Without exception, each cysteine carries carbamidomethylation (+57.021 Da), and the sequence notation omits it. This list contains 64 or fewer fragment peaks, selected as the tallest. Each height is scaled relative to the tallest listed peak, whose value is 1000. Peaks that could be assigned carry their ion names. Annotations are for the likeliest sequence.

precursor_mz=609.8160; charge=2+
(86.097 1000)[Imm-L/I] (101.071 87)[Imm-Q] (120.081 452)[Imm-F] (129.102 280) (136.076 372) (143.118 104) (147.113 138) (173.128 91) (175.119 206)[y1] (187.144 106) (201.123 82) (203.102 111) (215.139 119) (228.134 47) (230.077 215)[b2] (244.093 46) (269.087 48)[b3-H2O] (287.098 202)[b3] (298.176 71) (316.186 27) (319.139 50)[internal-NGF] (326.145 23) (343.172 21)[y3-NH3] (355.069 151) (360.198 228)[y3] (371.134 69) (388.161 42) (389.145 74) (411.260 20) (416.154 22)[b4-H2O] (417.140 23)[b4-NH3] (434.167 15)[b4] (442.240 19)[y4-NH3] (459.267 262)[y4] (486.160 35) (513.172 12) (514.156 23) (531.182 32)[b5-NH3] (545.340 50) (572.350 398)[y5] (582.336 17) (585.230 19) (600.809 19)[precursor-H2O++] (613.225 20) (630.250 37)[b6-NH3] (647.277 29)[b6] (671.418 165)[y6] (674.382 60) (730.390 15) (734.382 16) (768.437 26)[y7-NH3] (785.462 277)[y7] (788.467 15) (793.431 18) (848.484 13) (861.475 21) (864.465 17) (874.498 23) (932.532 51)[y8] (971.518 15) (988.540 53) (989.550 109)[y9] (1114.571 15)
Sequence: DNGFNVIVGQR
P(correct): 0.99
Alternatives: none in contention
Modifications: none
Precursor error: +1.8 ppm
Measured neutral mass: 1217.617 Da
Residues the ladder does not order: D1-N2, G9-Q10

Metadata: The proteins had been digested by trypsin. Instrument used: Q Exactive HF.